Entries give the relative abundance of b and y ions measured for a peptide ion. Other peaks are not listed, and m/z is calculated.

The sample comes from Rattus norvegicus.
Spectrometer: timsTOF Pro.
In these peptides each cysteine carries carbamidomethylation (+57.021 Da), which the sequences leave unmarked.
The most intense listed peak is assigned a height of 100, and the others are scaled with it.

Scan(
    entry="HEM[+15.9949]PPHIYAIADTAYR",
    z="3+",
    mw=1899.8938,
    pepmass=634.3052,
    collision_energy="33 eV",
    mz=[1043.5156,880.4523,809.4152,696.3311,696.3243,638.8108,625.2940,511.2317,373.1580],
    rel_int=[63,60,45,77,33,51,38,57,100],
    ion=["y_9","y_8","y_7","y_6","b_12++","b_11++","y_5","b_8++","b_6++"]
)

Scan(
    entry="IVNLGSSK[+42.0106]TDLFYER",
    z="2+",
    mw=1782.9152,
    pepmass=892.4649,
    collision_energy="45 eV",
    mz=[1670.8384,1571.7700,1480.7682,1457.7271,1344.6431,1287.6216,1200.5895,1170.6365,1113.5575,1057.5524,943.4520,942.5255,842.4043,841.4778,727.3774,671.3723,614.2933,497.3082,467.2249,440.2867,327.2027,304.1616],
    rel_int=[11,19,7,20,46,20,23,39,12,23,42,27,50,8,59,7,36,59,44,23,100,40],
    ion=["y_14","y_13","b_13","y_12","y_11","y_10","y_9","b_11","y_8","b_10","y_7","b_9","y_6","b_8","y_5","b_7","y_4","b_5","y_3","b_4","b_3","y_2"]
)

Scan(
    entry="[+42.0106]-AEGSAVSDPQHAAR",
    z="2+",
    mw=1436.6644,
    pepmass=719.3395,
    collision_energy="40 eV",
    mz=[1195.5814,1051.5280,980.4908,881.4224,794.3904,679.3635,582.3107,557.2566,458.1881,454.2521,387.1510,300.1190],
    rel_int=[21,47,30,29,39,100,66,79,75,52,68,48],
    ion=["y_12","y_10","y_9","y_8","y_7","y_6","y_5","b_6","b_5","y_4","b_4","b_3"]
)

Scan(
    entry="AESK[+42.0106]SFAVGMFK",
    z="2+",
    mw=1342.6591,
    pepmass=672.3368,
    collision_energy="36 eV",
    mz=[1143.5867,1056.5547,919.4520,886.4492,862.4305,799.4171,763.3621,692.3250,652.3487,581.3116,545.2566,482.2432,458.2245,425.2217,294.1812,288.1190],
    rel_int=[18,60,31,100,28,32,25,9,36,79,25,46,33,50,69,17],
    ion=["y_10","y_9","b_9","y_8","b_8","y_7","b_7","b_6","y_6","y_5","b_5","y_4","b_4","y_3","y_2","b_3"]
)

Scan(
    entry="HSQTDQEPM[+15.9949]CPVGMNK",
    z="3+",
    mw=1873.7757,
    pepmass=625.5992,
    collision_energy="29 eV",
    mz=[1178.5002,1070.4208,1049.4576,952.4049,826.3326,805.3695,761.8204,742.3007,697.2900,645.3389,589.7538,569.2314,548.2861,525.2325,462.1963,454.2045,449.2177,413.6699,261.1557,225.0982],
    rel_int=[13,16,25,33,38,58,49,41,100,28,41,25,27,87,42,47,28,67,44,29],
    ion=["y_10","b_9","y_9","y_8","b_7","y_7","y_13++","b_13++","b_6","y_6","y_10++","b_5","y_5","y_9++","b_8++","b_4","y_4","b_7++","y_2","b_2"]
)

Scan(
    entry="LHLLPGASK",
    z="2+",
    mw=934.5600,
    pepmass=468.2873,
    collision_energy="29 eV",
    mz=[822.4832,789.4617,702.4297,685.4243,631.3926,572.3402,364.2343,305.1819,251.1503],
    rel_int=[17,29,37,50,22,69,72,76,100],
    ion=["y_8","b_8","b_7","y_7","b_6","y_6","b_3","y_3","b_2"]
)

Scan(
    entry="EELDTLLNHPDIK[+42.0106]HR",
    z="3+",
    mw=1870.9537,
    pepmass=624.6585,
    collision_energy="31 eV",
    mz=[1058.5490,944.5061,871.9628,814.4193,807.4471,807.4415,750.8995,710.3944,701.3352,693.3860,642.8622,595.3674,588.2512,586.3202,529.7781,482.2834,472.7567,259.0925],
    rel_int=[20,20,26,10,79,76,100,9,18,28,43,20,21,73,7,6,30,35],
    ion=["y_8","y_7","y_14++","b_7","y_6","y_13++","y_12++","y_5","b_6","y_11++","y_10++","y_4","b_5","y_9++","y_8++","y_3","y_7++","b_2"]
)

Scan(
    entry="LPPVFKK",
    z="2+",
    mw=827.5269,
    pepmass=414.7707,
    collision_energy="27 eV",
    mz=[715.4501,618.3973,521.3446,422.2762,275.2078],
    rel_int=[50,100,79,50,40],
    ion=["y_6","y_5","y_4","y_3","y_2"]
)